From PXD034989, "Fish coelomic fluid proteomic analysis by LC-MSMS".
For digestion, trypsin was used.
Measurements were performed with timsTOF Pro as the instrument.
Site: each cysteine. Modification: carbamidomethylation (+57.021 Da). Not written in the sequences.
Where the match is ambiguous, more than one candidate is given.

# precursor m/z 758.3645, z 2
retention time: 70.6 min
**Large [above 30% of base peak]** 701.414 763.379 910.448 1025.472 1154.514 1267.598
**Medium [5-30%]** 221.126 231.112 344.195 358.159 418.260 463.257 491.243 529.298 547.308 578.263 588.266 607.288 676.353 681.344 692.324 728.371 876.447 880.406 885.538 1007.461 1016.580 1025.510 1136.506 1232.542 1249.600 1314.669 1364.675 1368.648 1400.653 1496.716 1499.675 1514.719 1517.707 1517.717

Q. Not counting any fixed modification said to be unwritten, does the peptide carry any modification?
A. Nope.

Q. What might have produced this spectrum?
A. {"FTLEDFSEEGTLK": 0.99}

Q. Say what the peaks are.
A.
221.13	a2
231.11	b2-H2O
344.20	b3-H2O
358.16	LED internal
418.26	y4
491.24	b4
529.30	y5-H2O
547.31	y5
588.27	b5-H2O
676.35	y6
763.38	y7
910.45	y8
1007.46	y9-H2O
1025.47	y9
1136.51	y10-H2O
1154.51	y10
1249.60	y11-H2O
1267.60	y11
1368.65	y12

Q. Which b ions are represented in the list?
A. b4.

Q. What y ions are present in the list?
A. y4, y5, y6, y7, y8, y9, y10, y11 and y12.